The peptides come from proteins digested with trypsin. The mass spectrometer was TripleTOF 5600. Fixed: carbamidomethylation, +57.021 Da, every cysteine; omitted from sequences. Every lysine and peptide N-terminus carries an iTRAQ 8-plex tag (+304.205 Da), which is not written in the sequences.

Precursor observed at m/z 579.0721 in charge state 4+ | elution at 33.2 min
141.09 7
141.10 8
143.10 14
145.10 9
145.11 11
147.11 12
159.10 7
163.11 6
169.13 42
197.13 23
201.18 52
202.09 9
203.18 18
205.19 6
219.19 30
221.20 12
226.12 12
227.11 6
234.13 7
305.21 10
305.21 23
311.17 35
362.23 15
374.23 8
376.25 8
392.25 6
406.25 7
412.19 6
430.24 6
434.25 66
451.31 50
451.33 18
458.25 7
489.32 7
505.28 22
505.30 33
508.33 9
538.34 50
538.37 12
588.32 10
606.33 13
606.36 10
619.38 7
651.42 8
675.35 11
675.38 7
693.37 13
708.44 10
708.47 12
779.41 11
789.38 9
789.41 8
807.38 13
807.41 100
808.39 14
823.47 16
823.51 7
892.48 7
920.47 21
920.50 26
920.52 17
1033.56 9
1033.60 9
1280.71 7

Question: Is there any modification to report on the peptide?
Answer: Yes. Reportable: deamidation on N12.

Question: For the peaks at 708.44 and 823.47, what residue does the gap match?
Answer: Gap: 115.03 | Match: asparagine (N) with deamidation | Residue mass: 115.03

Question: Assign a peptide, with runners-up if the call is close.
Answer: EATSNLLPVNFN[Deamidated]GLSK
Match confidence: 95%

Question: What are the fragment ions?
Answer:
m/z 169.13: int PV-CO
m/z 197.13: int PV
m/z 305.21: cleaved tag
m/z 311.17: int PVN
m/z 406.25: a1
m/z 434.25: b1
m/z 451.31: y1
m/z 505.30: b2
m/z 538.34: y2
m/z 588.32: b3-H2O
m/z 606.33: b3
m/z 651.42: y3
m/z 675.35: b4-H2O
m/z 693.37: b4
m/z 708.44: y4
m/z 779.41: a5
m/z 789.41: b5-H2O
m/z 807.41: b5
m/z 823.47: y5
m/z 920.50: b6
m/z 1033.60: b7
m/z 1280.71: y9

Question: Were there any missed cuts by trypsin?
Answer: The peptide contains none.

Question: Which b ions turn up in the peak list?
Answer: b1, b2, b3, b4, b5, b6 and b7.

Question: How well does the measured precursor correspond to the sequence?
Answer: Error in ppm: -10.6 (calculated m/z 579.0782).

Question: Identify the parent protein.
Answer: Pyruvate kinase (Ahy_B02g059973, A0A445AHK9), residues 125 to 140 (other genes whose proteins hold it: 1).